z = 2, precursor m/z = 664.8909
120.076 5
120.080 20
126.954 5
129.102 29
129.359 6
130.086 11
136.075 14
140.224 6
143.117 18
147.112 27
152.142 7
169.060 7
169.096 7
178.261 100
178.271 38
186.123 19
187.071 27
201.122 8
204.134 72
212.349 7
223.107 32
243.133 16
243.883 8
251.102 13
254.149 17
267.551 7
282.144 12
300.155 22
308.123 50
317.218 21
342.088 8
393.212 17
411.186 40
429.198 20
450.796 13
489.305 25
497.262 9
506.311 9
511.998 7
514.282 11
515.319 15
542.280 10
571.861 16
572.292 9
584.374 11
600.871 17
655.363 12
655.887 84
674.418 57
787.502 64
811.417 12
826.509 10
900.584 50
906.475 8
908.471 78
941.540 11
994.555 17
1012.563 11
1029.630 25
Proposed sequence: EGLELLK(cam)TAIGK (confidence 0.90)
PTMs: carbamidomethylation on K7; Molecular formula: C59H105N15O19; Calculated monoisotopic mass: 1327.7711 Da; Cleavages seen: 10 of 11
Ions assigned:
120.076 5 ?
120.080 20 ?
126.954 5 ?
129.102 29 y(1)-H2O
129.359 6 ?
130.086 11 y(1)-NH3
136.075 14 ?
140.224 6 ?
143.117 18 ?
147.112 27 y(1)
152.142 7 ?
169.060 7 b(2)-H2O
169.096 7 ?
178.261 100 ?
178.271 38 ?
186.123 19 y(2)-H2O
187.071 27 b(2)
201.122 8 ?
204.134 72 y(2)
212.349 7 ?
223.107 32 ?
243.133 16 internal LE
243.883 8 ?
251.102 13 ?
254.149 17 ?
267.551 7 ?
282.144 12 b(3)-H2O
300.155 22 b(3)
308.123 50 ?
317.218 21 y(3)
342.088 8 ?
393.212 17 ?
411.186 40 b(4)-H2O
429.198 20 b(4)
450.796 13 y(8) 2+
489.305 25 y(5)
497.262 9 ?
506.311 9 y(9)-H2O 2+
511.998 7 ?
514.282 11 a(5)
515.319 15 y(9) 2+
542.280 10 b(5)
571.861 16 y(10) 2+
572.292 9 ?
584.374 11 ?
600.871 17 ?
655.363 12 b(6)
655.887 84 parent-H2O 2+
674.418 57 y(6)
787.502 64 y(7)
811.417 12 ?
826.509 10 ?
900.584 50 y(8)
906.475 8 ?
908.471 78 ?
941.540 11 b(8)
994.555 17 b(9)-H2O
1012.563 11 b(9)
1029.630 25 y(9)

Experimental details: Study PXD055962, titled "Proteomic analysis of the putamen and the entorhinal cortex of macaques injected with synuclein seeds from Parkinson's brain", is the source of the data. Recorded for this sample: organism: Papio (baboon). The peptides come from proteins digested with trypsin. Fragmentation was carried out by HCD, with Orbitrap Fusion Lumos as the instrument.